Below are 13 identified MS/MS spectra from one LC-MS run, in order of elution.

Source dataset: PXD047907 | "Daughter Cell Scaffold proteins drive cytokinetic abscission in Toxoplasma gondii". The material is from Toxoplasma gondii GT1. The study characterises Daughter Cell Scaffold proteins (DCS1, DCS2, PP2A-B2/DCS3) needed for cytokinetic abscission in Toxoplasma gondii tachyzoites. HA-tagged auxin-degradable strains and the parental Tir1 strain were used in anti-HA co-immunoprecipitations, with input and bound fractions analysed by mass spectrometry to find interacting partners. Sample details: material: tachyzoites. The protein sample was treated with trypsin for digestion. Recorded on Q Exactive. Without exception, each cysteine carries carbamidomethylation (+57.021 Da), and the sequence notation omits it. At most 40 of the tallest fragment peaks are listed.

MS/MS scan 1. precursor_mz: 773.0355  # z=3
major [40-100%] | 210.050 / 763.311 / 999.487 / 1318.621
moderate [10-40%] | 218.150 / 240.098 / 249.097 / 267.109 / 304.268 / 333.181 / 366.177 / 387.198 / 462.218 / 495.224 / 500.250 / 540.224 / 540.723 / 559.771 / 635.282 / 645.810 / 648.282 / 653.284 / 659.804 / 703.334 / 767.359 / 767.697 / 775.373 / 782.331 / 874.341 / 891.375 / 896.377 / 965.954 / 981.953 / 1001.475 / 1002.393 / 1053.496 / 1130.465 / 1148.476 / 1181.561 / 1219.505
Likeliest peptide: TREPPQSQEQHPQAPSGEGTR
P(correct): 90%
Precursor mass error: +0.2 ppm; Precursor neutral mass: 2316.085 Da; Order not fixed by the main ion series: T1-E3, P4-E9, P12-A14, P15-R21
Fragment assignments:
mz,ion
703.334,y7
999.487,y10
500.250,y10(2+)
965.954,y18(2+)
387.198,b3
1053.496,b9
1181.561,b10
1318.621,b11
659.804,b11(2+)
559.771,y11-H2O(2+)
767.359,parent-NH3(3+)
767.697,parent-NH3(3+) M+1

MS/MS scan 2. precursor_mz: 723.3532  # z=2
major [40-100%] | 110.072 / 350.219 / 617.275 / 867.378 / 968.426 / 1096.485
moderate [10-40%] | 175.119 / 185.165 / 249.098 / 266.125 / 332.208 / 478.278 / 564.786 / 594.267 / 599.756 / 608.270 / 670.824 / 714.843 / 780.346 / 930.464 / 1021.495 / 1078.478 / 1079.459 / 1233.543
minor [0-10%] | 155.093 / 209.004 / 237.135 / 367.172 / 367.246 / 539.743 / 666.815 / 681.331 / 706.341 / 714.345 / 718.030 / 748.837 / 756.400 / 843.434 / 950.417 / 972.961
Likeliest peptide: LVHQTSWGCTTR
P(correct): 99%
Precursor mass error: +2.6 ppm; Precursor neutral mass: 1444.692 Da; Order not fixed by the main ion series: G8-T11
Fragment assignments:
mz,ion
175.119,y1
594.267,y5
780.346,y6
867.378,y7
968.426,y8
1096.485,y9
1233.543,y10
617.275,y10(2+)
666.815,y11(2+)
350.219,b3
478.278,b4
950.417,y8-H2O
1078.478,y9-H2O
1079.459,y9-NH3
539.743,y9-H2O(2+)
608.270,y10-H2O(2+)
332.208,b3-H2O
185.165,a2
714.345,parent-H2O(2+)
714.843,parent-NH3(2+)
237.135,internal VH
266.125,internal HQ
367.172,internal HQT
110.072,H immonium

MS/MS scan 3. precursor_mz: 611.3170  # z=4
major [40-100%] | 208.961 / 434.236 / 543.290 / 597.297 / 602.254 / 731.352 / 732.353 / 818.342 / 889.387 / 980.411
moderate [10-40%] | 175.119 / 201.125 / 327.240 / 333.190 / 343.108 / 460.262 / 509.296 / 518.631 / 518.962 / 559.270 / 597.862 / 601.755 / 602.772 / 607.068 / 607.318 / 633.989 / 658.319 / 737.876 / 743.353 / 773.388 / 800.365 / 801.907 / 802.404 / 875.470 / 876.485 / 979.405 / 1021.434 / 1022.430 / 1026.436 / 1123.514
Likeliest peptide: RAVVQRPTLGSGPPHACDSPSPR
P(correct): 90%
Precursor mass error: +1.8 ppm; Precursor neutral mass: 2441.239 Da; Order not fixed by the main ion series: R1-P13, S19-P22
Fragment assignments:
mz,ion
175.119,y1
543.290,y5
658.319,y6
818.342,y7
889.387,y8
1026.436,y9
1123.514,y10
518.631,b15(3+)
633.989,b18(3+)
602.254,y11-NH3(2+)
607.068,parent-NH3(4+)
518.962,b15(3+) M+1
607.318,parent-NH3(4+) M+1

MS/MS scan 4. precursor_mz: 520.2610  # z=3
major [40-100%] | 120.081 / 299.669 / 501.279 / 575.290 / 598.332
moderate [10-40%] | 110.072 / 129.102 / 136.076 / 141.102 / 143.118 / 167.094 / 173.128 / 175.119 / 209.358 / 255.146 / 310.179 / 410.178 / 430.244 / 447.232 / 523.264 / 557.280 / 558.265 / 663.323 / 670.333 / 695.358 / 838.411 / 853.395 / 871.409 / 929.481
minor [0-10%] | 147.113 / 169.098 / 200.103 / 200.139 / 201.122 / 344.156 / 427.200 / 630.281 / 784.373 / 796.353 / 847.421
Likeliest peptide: AQSQQSPSFPASAPR
P(correct): 90%
Precursor mass error: +4.9 ppm; Precursor neutral mass: 1557.761 Da; Order not fixed by the main ion series: A1-Q2, S3-S6, P7-F9, S12-P14
Fragment assignments:
mz,ion
175.119,y1
430.244,y4
501.279,y5
598.332,y6
299.669,y6(2+)
929.481,y9
200.103,b2
630.281,b6
255.146,y2-NH3
796.353,b8-H2O
141.102,internal PA-CO
169.098,internal PA
344.156,internal QSQ
120.081,F immonium

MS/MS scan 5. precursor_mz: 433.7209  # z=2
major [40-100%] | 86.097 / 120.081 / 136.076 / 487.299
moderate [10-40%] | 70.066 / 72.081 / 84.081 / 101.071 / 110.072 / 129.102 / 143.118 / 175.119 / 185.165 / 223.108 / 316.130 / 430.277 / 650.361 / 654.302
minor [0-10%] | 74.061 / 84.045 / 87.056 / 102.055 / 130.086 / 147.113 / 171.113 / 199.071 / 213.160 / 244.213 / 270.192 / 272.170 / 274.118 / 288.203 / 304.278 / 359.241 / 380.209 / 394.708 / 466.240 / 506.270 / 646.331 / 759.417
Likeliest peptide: [Acetyl]-SSYGAALR
P(correct): 99%
Precursor mass error: -2.5 ppm; Precursor neutral mass: 865.427 Da; Order not fixed by the main ion series: S1-S2
Fragment assignments:
mz,ion
175.119,y1
288.203,y2
359.241,y3
430.277,y4
487.299,y5
650.361,y6
270.192,y2-H2O
199.071,b2-H2O
102.055,a1
86.097,L/I immonium
136.076,Y immonium

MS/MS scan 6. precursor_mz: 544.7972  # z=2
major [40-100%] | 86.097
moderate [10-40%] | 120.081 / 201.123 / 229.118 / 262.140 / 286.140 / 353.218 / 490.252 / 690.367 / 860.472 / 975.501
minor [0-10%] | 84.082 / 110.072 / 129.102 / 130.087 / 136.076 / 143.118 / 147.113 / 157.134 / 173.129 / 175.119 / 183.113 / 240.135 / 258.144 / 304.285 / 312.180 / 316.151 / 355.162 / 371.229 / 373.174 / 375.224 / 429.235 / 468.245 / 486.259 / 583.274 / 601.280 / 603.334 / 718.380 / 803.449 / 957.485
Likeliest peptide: IDGLSIDIDK
P(correct): 99%
Precursor mass error: +3.4 ppm; Precursor neutral mass: 1087.580 Da; Order not fixed by the main ion series: none
Fragment assignments:
mz,ion
147.113,y1
262.140,y2
375.224,y3
490.252,y4
603.334,y5
690.367,y6
803.449,y7
860.472,y8
975.501,y9
229.118,b2
286.140,b3
486.259,b5
129.102,y1-H2O
130.087,y1-NH3
957.485,y9-H2O
468.245,b5-H2O
201.123,a2
258.144,a3
316.151,internal SID
371.229,internal GLSI
373.174,internal DGLS
429.235,internal LSID
84.082,K-NH3 immonium
86.097,L/I immonium

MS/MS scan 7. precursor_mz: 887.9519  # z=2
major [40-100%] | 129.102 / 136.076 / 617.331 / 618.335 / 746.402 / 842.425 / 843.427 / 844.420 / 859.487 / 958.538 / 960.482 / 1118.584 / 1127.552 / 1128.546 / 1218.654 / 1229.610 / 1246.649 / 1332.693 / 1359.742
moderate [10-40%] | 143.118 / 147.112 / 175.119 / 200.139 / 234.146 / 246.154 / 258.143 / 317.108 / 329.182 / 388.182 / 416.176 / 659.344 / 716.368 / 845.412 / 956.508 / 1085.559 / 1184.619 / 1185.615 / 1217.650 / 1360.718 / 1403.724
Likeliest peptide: GGSDVLQCVLGQDVLSK
P(correct): 99%
Precursor mass error: -2.2 ppm; Precursor neutral mass: 1773.889 Da; Order not fixed by the main ion series: G1-D4, C8-V9, G11-L15
Fragment assignments:
mz,ion
147.112,y1
234.146,y2
746.402,y7
859.487,y8
1118.584,y10
1246.649,y11
317.108,b4
416.176,b5
129.102,y1-H2O
1229.610,y11-NH3
388.182,a5

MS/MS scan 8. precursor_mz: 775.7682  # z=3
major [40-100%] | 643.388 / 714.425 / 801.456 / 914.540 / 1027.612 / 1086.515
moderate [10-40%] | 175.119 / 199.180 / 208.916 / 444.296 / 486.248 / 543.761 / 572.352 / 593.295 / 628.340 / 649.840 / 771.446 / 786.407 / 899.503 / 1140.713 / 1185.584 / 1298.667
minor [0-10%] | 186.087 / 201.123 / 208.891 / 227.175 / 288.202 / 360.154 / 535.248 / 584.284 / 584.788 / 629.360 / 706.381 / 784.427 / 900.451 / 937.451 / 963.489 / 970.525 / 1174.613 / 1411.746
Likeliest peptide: IRGSVDSANADVLLLSAAQGVLR
P(correct): 99%
Precursor mass error: +0.7 ppm; Precursor neutral mass: 2324.283 Da; Order not fixed by the main ion series: I1-D6, S7-A8, G20-V21
Fragment assignments:
mz,ion
175.119,y1
288.202,y2
444.296,y4
572.352,y5
643.388,y6
714.425,y7
801.456,y8
914.540,y9
1140.713,y11
628.340,b6
786.407,b8
900.451,b9
486.248,b10(2+)
1086.515,b11
543.761,b11(2+)
1185.584,b12
593.295,b12(2+)
1298.667,b13
649.840,b13(2+)
1411.746,b14
706.381,b14(2+)
784.427,y8-NH3
535.248,b11-NH3(2+)
584.284,b12-H2O(2+)
584.788,b12-NH3(2+)
186.087,internal AN
199.180,internal LL-CO
201.123,internal LS
227.175,internal LL

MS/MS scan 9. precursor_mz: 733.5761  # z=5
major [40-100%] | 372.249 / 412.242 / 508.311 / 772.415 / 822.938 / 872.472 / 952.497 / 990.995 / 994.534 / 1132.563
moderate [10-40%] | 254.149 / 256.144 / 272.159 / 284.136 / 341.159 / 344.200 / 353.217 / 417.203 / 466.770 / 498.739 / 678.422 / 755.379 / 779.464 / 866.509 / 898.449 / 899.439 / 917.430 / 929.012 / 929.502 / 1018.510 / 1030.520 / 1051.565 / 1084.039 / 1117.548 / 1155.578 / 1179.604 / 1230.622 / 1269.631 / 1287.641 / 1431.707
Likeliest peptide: AVTVFNEKEPTAIPWGQAGVHYICESTGIFLTK
P(correct): 90%
Precursor mass error: -0.1 ppm; Precursor neutral mass: 3662.844 Da; Order not fixed by the main ion series: A1-T3, V4-E9, P10-A12, G16-Q17, A18-H21, Y22-I23, C24-E25, G28-I29, F30-K33
Fragment assignments:
mz,ion
508.311,y4
678.422,y6
779.464,y7
866.509,y8
1155.578,y10
1431.707,y12
898.449,y16(2+)
990.995,y18(2+)
1084.039,y19(2+)
1132.563,y20(2+)
755.379,y20(3+)
272.159,b3
1018.510,b9
1287.641,b12
254.149,b3-H2O
353.217,b4-H2O
1269.631,b12-H2O
341.159,internal PWG

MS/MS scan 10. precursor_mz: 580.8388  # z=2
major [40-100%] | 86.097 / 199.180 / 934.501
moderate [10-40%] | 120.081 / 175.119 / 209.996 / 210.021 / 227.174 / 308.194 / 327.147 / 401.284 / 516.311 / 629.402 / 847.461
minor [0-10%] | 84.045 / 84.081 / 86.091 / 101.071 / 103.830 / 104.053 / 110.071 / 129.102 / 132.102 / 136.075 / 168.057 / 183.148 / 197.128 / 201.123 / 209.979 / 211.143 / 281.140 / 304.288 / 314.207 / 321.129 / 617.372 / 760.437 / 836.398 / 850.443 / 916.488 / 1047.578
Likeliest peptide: LLSSMLDLLR
P(correct): 99%
Precursor mass error: -0.4 ppm; Precursor neutral mass: 1159.663 Da; Order not fixed by the main ion series: none
Fragment assignments:
mz,ion
175.119,y1
401.284,y3
516.311,y4
629.402,y5
760.437,y6
847.461,y7
934.501,y8
1047.578,y9
227.174,b2
314.207,b3
916.488,y8-H2O
199.180,a2
201.123,internal LS
86.097,L/I immonium
104.053,M immonium

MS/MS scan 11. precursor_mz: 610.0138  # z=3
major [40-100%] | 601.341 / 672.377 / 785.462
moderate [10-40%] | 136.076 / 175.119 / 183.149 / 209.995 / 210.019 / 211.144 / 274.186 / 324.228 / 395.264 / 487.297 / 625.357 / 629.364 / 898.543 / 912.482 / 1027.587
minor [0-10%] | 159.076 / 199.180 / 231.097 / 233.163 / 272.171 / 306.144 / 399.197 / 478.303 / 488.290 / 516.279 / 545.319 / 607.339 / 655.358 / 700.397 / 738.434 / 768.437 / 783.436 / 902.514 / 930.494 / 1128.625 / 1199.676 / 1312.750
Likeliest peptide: TGFPILATEILANNVVR
P(correct): 99%
Precursor mass error: -3.2 ppm; Precursor neutral mass: 1827.020 Da; Order not fixed by the main ion series: T1-G2, P4-I5, N14-V15
Fragment assignments:
mz,ion
175.119,y1
274.186,y2
487.297,y4
601.341,y5
672.377,y6
785.462,y7
898.543,y8
1027.587,y9
1128.625,y10
1199.676,y11
1312.750,y12
159.076,b2
306.144,b3
516.279,b5
629.364,b6
700.397,b7
930.494,b9
768.437,y7-NH3
783.436,b8-H2O
912.482,b9-H2O
183.149,internal PI-CO
211.144,internal PI
231.097,internal TE
324.228,internal PIL
395.264,internal PILA
399.197,internal ANNV
625.357,internal PILATE

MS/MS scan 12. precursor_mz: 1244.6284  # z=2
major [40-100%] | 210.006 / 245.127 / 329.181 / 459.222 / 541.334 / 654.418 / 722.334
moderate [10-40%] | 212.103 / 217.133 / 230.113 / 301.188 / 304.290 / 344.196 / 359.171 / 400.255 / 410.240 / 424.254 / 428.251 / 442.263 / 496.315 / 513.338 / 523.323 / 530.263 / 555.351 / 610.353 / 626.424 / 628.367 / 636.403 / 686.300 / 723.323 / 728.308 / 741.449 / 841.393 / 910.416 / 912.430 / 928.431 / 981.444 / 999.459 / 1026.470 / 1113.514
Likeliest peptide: GTAVVLISPVDGTEEIANPFVDASS
P(correct): 90%
Precursor mass error: +1.7 ppm; Precursor neutral mass: 2487.242 Da; Order not fixed by the main ion series: G1-A3, P9-N18, P19-S25
Fragment assignments:
mz,ion
722.334,y7
230.113,b3
329.181,b4
428.251,b5
541.334,b6
654.418,b7
741.449,b8
212.103,b3-H2O
410.240,b5-H2O
523.323,b6-H2O
636.403,b7-H2O
301.188,a4
400.255,a5
513.338,a6
626.424,a7
344.196,internal PFV
359.171,internal NPF
459.222,internal PFVD
530.263,internal PFVDA

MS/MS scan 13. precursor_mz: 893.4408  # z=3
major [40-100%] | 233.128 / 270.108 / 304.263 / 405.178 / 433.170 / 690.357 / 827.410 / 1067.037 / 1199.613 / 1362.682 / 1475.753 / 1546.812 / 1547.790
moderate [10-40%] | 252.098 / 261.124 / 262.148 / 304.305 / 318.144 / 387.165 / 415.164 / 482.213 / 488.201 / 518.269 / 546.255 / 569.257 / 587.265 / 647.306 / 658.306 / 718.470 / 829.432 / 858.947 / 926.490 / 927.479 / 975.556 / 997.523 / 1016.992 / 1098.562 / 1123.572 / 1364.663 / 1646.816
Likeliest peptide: DGPYITGEEAVAIYTTAVHWLESR
P(correct): 99%
Precursor mass error: -0.7 ppm; Precursor neutral mass: 2677.301 Da; Order not fixed by the main ion series: D1-P3, G7-E9, A10-V11, W20-E22, S23-R24
Fragment assignments:
mz,ion
262.148,y2
690.357,y5
827.410,y6
926.490,y7
997.523,y8
1098.562,y9
1199.613,y10
1362.682,y11
1475.753,y12
1546.812,y13
858.947,y15(2+)
1067.037,y19(2+)
1123.572,y20(2+)
270.108,b3
433.170,b4
546.255,b5
647.306,b6
252.098,b3-H2O
415.164,b4-H2O
405.178,a4
233.128,internal PY-CO
261.124,internal PY
318.144,internal GPY